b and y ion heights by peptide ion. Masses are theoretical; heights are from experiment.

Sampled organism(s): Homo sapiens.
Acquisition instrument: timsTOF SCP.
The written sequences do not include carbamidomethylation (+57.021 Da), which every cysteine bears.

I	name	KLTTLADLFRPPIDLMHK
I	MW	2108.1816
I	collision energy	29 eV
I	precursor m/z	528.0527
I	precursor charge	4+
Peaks
[284.172,42] "y2"
[322.165,100] "y5²⁺"
[415.212,38] "y3"
[428.761,13] "b8²⁺"
[444.282,20] "b4"
[528.296,56] "y4"
[557.366,80] "b5"
[580.345,52] "b10²⁺"
[627.345,99] "y10²⁺"
[628.403,48] "b6"
[643.323,40] "y5"
[683.887,44] "y11²⁺"
[741.400,45] "y12²⁺"
[743.430,65] "b7"
[756.407,38] "y6"
[776.919,50] "y13²⁺"
[853.460,34] "y7"
[913.516,51] "b16²⁺"
[950.513,40] "y8"
END

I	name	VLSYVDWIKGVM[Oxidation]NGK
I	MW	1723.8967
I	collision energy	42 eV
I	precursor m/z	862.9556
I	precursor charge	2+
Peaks
[465.213,74] "y4"
[564.281,59] "y5"
[621.302,69] "y6"
[677.350,49] "b6"
[863.430,100] "b7"
[1048.561,45] "y9"
[1163.588,42] "y10"
[1260.699,24] "b11"
END

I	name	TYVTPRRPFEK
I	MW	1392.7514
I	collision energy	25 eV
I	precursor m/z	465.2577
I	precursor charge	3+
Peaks
[265.118,61] "b2"
[465.269,71] "y7²⁺"
[515.793,92] "y8²⁺"
[520.277,54] "y4"
[565.327,100] "y9²⁺"
[624.330,67] "b10²⁺"
[646.859,97] "y10²⁺"
END

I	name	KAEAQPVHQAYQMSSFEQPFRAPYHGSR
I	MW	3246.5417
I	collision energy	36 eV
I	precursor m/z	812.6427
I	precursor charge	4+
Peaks
[262.151,85] "y2"
[495.262,32] "b9²⁺"
[528.278,71] "b5"
[530.780,100] "b10²⁺"
[612.312,62] "b11²⁺"
[676.341,77] "b12²⁺"
[724.399,34] "b7"
[787.385,39] "y7"
[839.908,52] "y14²⁺"
[902.428,63] "b16²⁺"
[966.949,61] "b17²⁺"
[1012.973,64] "y17²⁺"
[1094.505,69] "y18²⁺"
[1130.024,66] "y19²⁺"
END

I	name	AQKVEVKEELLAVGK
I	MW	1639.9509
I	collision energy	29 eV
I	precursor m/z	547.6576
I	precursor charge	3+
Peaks
[374.240,58] "y4"
[427.266,62] "b4"
[429.750,100] "y8²⁺"
[487.324,67] "y5"
[556.309,50] "b5"
[657.387,56] "y12²⁺"
[721.435,96] "y13²⁺"
[729.451,48] "y7"
[785.464,25] "y14²⁺"
END

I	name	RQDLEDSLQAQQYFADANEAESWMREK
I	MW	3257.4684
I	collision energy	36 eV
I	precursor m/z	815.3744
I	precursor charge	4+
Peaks
[379.177,55] "b6²⁺"
[400.194,43] "b3"
[422.693,40] "b7²⁺"
[432.257,46] "y3"
[479.235,86] "b8²⁺"
[513.278,64] "b4"
[543.265,100] "b9²⁺"
[563.297,34] "y4"
[578.783,72] "b10²⁺"
[583.269,83] "y9²⁺"
[640.290,37] "y10²⁺"
[642.321,38] "b5"
[642.813,29] "b11²⁺"
[675.809,43] "y11²⁺"
[706.842,51] "b12²⁺"
[733.322,67] "y12²⁺"
[749.376,38] "y5"
[757.348,41] "b6"
[768.841,39] "y13²⁺"
[788.374,26] "b13²⁺"
[842.375,50] "y14²⁺"
[844.380,51] "b7"
[923.907,53] "y15²⁺"
[957.464,38] "b8"
[965.451,18] "y7"
[987.936,41] "y16²⁺"
[990.458,17] "b17²⁺"
[1036.488,21] "y8"
[1051.965,51] "y17²⁺"
[1085.522,38] "b9"
[1087.484,63] "y18²⁺"
[1151.513,60] "y19²⁺"
[1156.559,53] "b10"
END

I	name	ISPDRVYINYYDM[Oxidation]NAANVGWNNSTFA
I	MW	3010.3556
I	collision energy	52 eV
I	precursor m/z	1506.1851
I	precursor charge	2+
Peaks
[539.246,59] "y5"
[653.289,66] "y6"
[668.373,70] "b6"
[831.436,73] "b7"
[896.390,52] "y8"
[944.520,100] "b8"
[995.458,73] "y9"
[1180.538,34] "y11"
END

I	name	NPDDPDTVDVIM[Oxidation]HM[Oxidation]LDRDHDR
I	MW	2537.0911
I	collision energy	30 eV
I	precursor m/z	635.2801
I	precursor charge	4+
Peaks
[427.205,73] "y3"
[605.773,32] "y9²⁺"
[654.237,77] "b6"
[679.290,83] "y10²⁺"
[735.832,100] "y11²⁺"
[755.284,73] "b7"
[842.880,41] "y13²⁺"
[969.380,46] "b9"
END

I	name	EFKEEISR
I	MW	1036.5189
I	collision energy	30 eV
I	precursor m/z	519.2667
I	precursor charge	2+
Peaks
[375.235,82] "y3"
[504.278,49] "y4"
[534.256,66] "b4"
[633.320,100] "y5"
[663.298,44] "b5"
[761.415,99] "y6"
[908.484,36] "y7"
END

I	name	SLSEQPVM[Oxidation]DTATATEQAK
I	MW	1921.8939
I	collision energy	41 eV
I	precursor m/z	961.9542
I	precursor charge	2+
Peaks
[218.150,75] "y2"
[288.155,64] "b3"
[346.208,83] "y3"
[417.198,90] "b4"
[545.257,71] "b5"
[576.299,84] "y5"
[647.336,100] "y6"
[741.378,49] "b7"
[748.384,55] "y7"
[819.421,57] "y8"
[888.413,44] "b8"
[920.468,33] "y9"
[1182.531,33] "y11"
[1378.652,41] "y13"
[1448.657,53] "b14"
END

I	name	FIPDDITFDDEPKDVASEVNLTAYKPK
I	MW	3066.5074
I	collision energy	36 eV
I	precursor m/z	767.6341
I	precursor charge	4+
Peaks
[372.261,67] "y3"
[517.306,100] "y9²⁺"
[535.324,61] "y4"
[606.361,51] "y5"
[701.350,57] "b6"
[707.409,67] "y6"
[802.398,57] "b7"
[820.493,38] "y7"
[831.957,49] "y15²⁺"
[934.536,24] "y8"
[1060.031,63] "y19²⁺"
END

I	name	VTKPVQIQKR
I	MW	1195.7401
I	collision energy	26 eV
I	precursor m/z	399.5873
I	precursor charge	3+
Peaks
[303.214,17] "y2"
[327.203,29] "b6²⁺"
[336.711,29] "y5²⁺"
[386.245,47] "y6²⁺"
[426.271,23] "b4"
[431.272,33] "y3"
[434.772,69] "y7²⁺"
[498.819,100] "y8²⁺"
[525.340,15] "b5"
[544.357,33] "y4"
[549.343,6] "y9²⁺"
[653.398,25] "b6"
[672.415,40] "y5"
[766.482,14] "b7"
[771.484,23] "y6"
[868.536,28] "y7"
END

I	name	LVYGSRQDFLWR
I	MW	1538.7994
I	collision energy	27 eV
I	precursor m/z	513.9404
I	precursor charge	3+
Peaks
[474.282,74] "y3"
[582.799,62] "y9²⁺"
[621.351,48] "y4"
[664.331,100] "y10²⁺"
[713.865,70] "y11²⁺"
[736.378,60] "y5"
[864.436,78] "y6"
END

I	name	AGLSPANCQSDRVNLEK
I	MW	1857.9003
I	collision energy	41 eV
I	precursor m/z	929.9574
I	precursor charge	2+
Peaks
[276.155,56] "y2"
[389.239,100] "y3"
[497.272,75] "b6"
[503.282,54] "y4"
[960.511,26] "y8"
[1101.463,60] "b11"
[1470.675,34] "b14"
END